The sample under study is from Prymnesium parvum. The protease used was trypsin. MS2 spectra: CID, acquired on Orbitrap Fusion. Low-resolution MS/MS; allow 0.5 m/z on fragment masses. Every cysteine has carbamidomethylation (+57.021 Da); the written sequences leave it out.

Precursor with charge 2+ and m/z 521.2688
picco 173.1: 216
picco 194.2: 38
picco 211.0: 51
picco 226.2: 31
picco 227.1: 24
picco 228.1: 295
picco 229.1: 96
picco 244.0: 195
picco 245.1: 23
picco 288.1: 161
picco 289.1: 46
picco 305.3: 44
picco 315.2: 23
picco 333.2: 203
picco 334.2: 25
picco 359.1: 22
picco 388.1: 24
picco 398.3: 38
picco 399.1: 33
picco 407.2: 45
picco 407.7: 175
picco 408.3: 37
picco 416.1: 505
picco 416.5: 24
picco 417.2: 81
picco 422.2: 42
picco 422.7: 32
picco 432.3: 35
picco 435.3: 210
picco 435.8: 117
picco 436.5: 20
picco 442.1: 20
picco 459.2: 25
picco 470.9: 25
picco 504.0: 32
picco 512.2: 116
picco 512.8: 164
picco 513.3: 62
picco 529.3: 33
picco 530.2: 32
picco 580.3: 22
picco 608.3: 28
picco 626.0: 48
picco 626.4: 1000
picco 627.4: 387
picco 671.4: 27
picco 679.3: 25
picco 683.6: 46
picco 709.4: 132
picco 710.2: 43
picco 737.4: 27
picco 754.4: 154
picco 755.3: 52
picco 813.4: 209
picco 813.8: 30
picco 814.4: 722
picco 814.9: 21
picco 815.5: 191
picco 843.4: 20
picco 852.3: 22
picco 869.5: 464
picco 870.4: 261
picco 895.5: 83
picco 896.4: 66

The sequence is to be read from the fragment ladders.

The neutral mass is 1040.523 Da for the 2+ precursor at m/z 521.2688.

y series, C-terminal end first, starting from the mass of water plus a proton (19.018):
y2 333.2: +314.2 = a gap that fits K/Q + W (order open)
y3 432.3: +99.1 = V
y4 529.3: +97.0 = P
y5 626.4: +97.1 = P
y6 754.4: +128.0 = K/Q
y7 869.5: +115.1 = D
Delta (MH+ - last y): 172.0 = a gap that fits A + T, or D + G (order open)

Stepping through the b ions from the N-terminus, beginning from a proton (1.007):
b2 173.1: +172.1 = a gap that fits A + T, or D + G (order open)
b3 288.1: +115.0 = D
b4 416.1: +128.0 = K/Q
b 709.4: +293.3 = a gap that fits H + R (order open)
b 895.5: +186.1 = W
Step from the final b ion to the whole peptide (MH+ - H2O): 128.0 = K/Q

Result: [172.1 Da]D(K/Q)PPVW(K/Q), incomplete where a mass is shown.

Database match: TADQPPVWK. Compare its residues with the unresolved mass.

TA weighs 172.085, for the gap of 172.1.
Peptide mass: 1040.529 Da (calculated).

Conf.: 0.99
Fragment assignments:
  626.4 y5
  416.1 b4
  869.5 y7
  627.4 y5+i
  870.4 y7+i
  173.1 b2
  435.3 y7^2
  333.2 y2
  288.1 b3
  754.4 y6
  709.4 b7
  895.5 b8
  755.3 y6+i
  710.2 b7+i
  398.3 b4-H2O
  432.3 y3
  529.3 y4
  737.4 y6-NH3
  315.2 y2-H2O